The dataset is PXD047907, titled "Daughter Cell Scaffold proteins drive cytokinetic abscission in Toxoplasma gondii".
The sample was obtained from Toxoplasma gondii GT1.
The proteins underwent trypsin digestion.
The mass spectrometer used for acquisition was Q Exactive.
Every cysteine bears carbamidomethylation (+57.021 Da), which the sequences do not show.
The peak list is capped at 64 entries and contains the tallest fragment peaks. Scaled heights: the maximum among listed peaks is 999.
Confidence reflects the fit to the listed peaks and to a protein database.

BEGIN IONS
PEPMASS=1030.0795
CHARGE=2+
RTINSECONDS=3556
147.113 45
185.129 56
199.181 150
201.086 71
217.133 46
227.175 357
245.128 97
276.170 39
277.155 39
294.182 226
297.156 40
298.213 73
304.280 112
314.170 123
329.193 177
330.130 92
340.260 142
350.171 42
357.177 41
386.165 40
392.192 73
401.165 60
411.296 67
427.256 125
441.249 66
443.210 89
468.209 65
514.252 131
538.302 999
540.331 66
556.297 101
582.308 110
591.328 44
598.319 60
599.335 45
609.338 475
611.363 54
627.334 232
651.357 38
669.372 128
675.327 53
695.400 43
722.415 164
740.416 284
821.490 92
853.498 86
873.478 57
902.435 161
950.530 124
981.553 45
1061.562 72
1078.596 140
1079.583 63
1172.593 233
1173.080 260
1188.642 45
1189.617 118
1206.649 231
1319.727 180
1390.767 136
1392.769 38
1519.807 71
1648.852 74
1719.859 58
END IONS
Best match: ILLAEEAIQQEVIAPFFK (prob. 99%)
Modified residues: none | Elemental formula: C98H155N21O27 | Theoretical neutral mass: 2058.1401 Da | Precursor mass error: +2.1 ppm | Explained intensity: 71% | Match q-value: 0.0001 | Protein match: Splicing factor U2AF protein (TGGT1_308920, S7W7M9) | Protein positions: 436-453 | Measured neutral mass: 2058.144 Da | Residues the ladder does not order: none
Identified fragments:
147.113	y1
294.182	y2
441.249	y3
538.302	y4
609.338	y5
722.415	y6
821.490	y7
950.530	y8
1078.596	y9
1206.649	y10
1319.727	y11
1390.767	y12
1519.807	y13
1648.852	y14
227.175	b2
340.260	b3
411.296	b4
540.331	b5
669.372	b6
740.416	b7
853.498	b8
981.553	b9
276.170	y2-H2O
277.155	y2-NH3
1061.562	y9-NH3
1188.642	y10-H2O
1189.617	y10-NH3
651.357	y11-H2O++
199.181	a2
185.129	int. LA
201.086	int. AE
217.133	int. PF-CO
245.128	int. PF
298.213	int. LLA
314.170	int. LAE
330.130	int. AEE
357.177	int. QEV
386.165	int. QQE
401.165	int. AEEA
427.256	int. LLAE
443.210	int. LAEE